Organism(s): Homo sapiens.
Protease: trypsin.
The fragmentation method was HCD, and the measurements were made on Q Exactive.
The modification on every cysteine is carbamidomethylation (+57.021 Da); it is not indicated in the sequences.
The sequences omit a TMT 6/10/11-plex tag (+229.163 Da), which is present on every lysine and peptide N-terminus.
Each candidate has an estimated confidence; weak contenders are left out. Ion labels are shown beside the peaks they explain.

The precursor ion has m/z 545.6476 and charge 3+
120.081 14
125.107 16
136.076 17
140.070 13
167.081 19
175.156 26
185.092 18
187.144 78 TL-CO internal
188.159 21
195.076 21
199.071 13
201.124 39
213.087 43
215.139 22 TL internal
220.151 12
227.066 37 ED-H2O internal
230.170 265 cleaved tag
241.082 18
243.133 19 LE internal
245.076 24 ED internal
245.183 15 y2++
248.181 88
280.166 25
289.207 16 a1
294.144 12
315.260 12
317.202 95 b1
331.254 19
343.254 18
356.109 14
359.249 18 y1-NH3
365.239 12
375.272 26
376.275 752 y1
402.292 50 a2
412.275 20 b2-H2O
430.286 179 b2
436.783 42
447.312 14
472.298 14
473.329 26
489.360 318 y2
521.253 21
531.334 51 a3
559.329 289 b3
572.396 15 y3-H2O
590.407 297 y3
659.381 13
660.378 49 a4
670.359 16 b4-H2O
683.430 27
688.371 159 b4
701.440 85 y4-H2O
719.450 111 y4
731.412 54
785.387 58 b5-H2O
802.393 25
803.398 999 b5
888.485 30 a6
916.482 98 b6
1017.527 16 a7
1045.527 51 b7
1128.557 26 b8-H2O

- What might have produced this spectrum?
  SLEEDLETLK
How sure: almost certain

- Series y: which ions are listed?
  y1, y2, y3 and y4.

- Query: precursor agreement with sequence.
  Error in ppm: +1.8 (calculated m/z 545.6466).